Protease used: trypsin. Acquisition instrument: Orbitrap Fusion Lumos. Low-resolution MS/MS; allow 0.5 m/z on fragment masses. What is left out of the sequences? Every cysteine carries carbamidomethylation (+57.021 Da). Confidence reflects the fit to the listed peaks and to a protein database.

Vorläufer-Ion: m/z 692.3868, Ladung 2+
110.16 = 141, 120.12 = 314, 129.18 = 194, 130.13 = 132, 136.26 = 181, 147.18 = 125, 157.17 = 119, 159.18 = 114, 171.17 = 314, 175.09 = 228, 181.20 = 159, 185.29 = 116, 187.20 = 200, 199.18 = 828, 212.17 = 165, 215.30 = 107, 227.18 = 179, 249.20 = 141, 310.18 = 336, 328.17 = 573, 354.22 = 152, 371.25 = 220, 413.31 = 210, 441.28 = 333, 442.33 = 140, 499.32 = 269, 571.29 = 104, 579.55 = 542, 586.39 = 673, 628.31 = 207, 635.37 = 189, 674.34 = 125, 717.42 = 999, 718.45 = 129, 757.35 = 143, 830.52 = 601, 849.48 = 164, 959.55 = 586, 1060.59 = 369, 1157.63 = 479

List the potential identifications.
LLPTEIMSGAPVR
Chance of being right: 0.99

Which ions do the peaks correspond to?
175.09 [y1] | 371.25 [y3] | 442.33 [y4] | 499.32 [y5] | 586.39 [y6] | 717.42 [y7] | 830.52 [y8] | 959.55 [y9] | 1060.59 [y10] | 1157.63 [y11] | 579.55 [y11++] | 227.18 [b2] | 157.17 [y1-H2O] | 354.22 [y3-NH3] | 199.18 [a2] | 718.45 [y7 isotope]